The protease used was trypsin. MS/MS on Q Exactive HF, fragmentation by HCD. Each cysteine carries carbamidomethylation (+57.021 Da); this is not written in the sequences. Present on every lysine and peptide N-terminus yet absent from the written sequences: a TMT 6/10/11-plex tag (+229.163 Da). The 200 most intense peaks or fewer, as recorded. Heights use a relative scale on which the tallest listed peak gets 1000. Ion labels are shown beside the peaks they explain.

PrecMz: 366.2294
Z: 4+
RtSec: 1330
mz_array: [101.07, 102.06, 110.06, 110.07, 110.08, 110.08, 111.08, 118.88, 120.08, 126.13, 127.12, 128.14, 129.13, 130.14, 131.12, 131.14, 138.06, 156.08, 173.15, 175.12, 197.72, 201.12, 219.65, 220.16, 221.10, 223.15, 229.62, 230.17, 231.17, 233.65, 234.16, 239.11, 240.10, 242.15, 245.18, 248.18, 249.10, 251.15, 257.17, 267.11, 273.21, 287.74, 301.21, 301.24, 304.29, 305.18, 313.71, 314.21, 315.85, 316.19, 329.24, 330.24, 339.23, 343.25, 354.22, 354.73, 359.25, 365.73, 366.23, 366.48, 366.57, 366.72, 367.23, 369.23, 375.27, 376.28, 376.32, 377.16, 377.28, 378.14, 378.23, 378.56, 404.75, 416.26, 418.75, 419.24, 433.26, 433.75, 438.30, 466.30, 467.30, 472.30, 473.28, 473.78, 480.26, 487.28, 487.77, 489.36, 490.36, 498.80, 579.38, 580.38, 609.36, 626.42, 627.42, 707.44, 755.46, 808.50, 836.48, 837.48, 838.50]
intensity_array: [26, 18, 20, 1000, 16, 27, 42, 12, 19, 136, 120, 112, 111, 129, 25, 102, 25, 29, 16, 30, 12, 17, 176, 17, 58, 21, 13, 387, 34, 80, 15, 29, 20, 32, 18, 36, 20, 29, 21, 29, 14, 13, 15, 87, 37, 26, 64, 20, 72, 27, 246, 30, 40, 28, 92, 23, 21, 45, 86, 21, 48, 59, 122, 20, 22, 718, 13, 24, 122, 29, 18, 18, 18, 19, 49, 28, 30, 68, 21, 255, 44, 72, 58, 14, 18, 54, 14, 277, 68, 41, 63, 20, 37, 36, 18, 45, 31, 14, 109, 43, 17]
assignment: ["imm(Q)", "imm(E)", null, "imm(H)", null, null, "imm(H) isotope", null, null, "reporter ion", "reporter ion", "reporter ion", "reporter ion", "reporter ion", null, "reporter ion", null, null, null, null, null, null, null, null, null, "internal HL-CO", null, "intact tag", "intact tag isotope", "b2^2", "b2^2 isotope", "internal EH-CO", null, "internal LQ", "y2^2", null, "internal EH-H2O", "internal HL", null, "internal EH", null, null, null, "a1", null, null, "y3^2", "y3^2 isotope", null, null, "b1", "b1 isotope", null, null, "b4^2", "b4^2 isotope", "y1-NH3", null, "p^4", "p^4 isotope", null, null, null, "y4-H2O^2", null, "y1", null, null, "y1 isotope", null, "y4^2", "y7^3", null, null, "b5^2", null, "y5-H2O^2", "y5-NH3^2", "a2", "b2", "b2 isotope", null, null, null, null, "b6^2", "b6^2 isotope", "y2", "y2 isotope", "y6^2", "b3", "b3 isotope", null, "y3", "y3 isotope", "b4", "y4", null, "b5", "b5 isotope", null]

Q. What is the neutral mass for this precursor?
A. With 1.00728 as the proton mass, (m/z − 1.00728) × 4 = 1460.888 Da.

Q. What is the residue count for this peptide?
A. Its length is 8 residues.

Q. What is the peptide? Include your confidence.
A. VHLQEHLK (99%)

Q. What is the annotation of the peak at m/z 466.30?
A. Assignment for m/z 466.30: b2, i.e. the first 2 residues (VH), charge 1+.

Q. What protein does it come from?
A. Metaxin (Mtx3, A0ABK0LPS2), residues 217 to 224.

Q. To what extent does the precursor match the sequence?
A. The theoretical m/z is 366.2290, which gives an error of +1.1 ppm.